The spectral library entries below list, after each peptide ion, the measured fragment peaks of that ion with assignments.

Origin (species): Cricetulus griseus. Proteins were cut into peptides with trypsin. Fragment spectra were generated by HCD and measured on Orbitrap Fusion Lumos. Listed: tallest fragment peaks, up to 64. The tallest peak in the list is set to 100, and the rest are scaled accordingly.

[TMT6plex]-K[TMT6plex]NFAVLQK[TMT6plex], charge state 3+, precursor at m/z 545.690
120.081	7	imm(F)
173.150	6	?
175.119	7	?
178.258	46	?
178.264	41	?
222.157	7	?
230.170	100	intact tag
248.181	43	?
280.220	12	?
294.218	8	b1++
331.183	6	?
337.242	9	?
351.240	17	b2++
376.276	52	y1
410.776	48	?
411.277	50	?
424.773	40	b3++
425.274	40	b3++ iso1
435.799	7	?
438.265	6	?
446.294	26	?
446.796	31	?
460.292	47	b4++
460.793	74	?
487.308	12	y2-NH3
489.360	9	?
495.828	8	?
496.330	16	?
504.335	41	y2
509.826	24	b5++
510.328	41	?
530.077	9	?
533.862	6	?
540.348	10	?
562.372	10	?
566.870	20	?
568.324	12	?
603.843	6	?
617.418	38	y3
630.899	10	?
632.353	13	?
696.891	7	?
703.951	7	?
716.486	17	y4
739.470	38	?
739.971	41	?
740.471	48	?
741.474	67	?
787.523	8	y5
788.527	16	?
863.524	7	?
919.576	10	b4
920.579	17	?
933.580	6	?
934.588	8	y6
937.593	8	?
1018.644	12	b5
1019.647	14	b5 iso1
1049.636	11	?
1132.734	10	?
1319.810	12	?
1323.806	9	?
1326.817	6	?
1327.820	18	?
Estimated probability: 99%

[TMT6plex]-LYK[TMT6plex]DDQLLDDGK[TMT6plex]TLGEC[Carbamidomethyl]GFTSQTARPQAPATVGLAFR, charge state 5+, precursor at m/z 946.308
120.081	12	imm(F)
175.119	23	y1
178.257	10	?
178.264	23	?
226.119	7	internal PQ
230.170	59	intact tag
248.181	13	?
305.161	11	y2-NH3
315.260	10	a1
343.255	14	b1
489.806	32	b4++
547.319	100	b5++
611.348	27	b6++
653.893	16	?
667.890	19	b7++
698.069	7	b12+++
724.432	11	b8++
781.946	24	b9++
788.787	8	?
831.467	10	b16+++
839.459	27	b10++
885.985	8	y17++
903.818	7	b18+++
931.536	29	y9
936.508	18	y18++
937.704	8	?
937.903	9	?
938.104	11	?
939.509	13	?
942.906	13	prec-NH3^5
943.107	18	prec-NH3^5 iso1
943.305	9	prec-NH3^5 iso2
952.841	8	b19+++
992.523	8	?
1002.574	12	y10
1010.544	9	?
1017.539	31	y27+++
1038.554	13	y20++
1055.883	12	y28+++
1056.809	8	?
1093.629	10	b5
1094.559	10	?
1097.322	12	?
1097.571	13	?
1118.569	22	y21++
1125.844	8	?
1132.255	13	?
1139.099	9	?
1139.350	9	?
1140.100	13	?
1143.352	21	?
1143.604	48	?
1143.854	48	?
1144.605	49	?
1169.950	8	?
1206.629	8	?
1211.601	29	y23++
1212.970	18	?
1227.686	50	y12
1250.978	10	?
1268.144	14	y24++
1318.668	19	y25++
1447.247	7	?
1474.097	10	?
Estimated probability: 99%